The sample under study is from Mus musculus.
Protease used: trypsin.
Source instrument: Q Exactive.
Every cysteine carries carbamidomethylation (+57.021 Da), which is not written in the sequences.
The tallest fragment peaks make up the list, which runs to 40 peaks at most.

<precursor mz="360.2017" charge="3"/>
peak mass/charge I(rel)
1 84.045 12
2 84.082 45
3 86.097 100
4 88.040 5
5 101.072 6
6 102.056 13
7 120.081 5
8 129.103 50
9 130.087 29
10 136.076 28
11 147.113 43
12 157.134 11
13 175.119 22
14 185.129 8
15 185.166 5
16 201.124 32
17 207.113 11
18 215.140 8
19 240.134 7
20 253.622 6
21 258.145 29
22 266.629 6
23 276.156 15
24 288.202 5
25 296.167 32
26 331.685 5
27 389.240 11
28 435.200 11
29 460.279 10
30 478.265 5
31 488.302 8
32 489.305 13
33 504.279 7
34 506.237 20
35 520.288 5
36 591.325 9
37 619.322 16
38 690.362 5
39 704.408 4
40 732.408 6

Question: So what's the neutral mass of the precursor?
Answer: Neutral mass = 3 × (m/z − 1.00728) = 1077.583 Da.

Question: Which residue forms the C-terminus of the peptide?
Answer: Lysine, written K.

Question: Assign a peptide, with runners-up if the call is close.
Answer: AYRDLALEK
Conf.: 99%

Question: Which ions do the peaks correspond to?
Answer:
ion	m/z
Imm-E-H2O	84.045
Imm-K-NH3	84.082
Imm-L/I	86.097
Imm-D	88.040
Imm-E	102.056
y(1)-H2O	129.103
y(1)-NH3	130.087
Imm-Y	136.076
y(1)	147.113
int(LA-CO)	157.134
int(LA)	185.129
a(2)	207.113
b(4) 2+	253.622
y(2)-H2O	258.145
y(2)	276.156
y(3)	389.240
int(YRD)	435.200
y(4)	460.279
y(8) 2+	504.279
b(4)	506.237
a(5)	591.325
b(5)	619.322
b(6)	690.362

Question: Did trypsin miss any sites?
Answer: Uncut after R3; total 1.

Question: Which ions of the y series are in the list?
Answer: y1, y2, y3, y4 and y8.

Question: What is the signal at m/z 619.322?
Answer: The ion observed at m/z 619.322 is b(5). It represents the first 5 residues (AYRDL), charge 1+.

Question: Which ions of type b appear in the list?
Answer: b4, b5 and b6.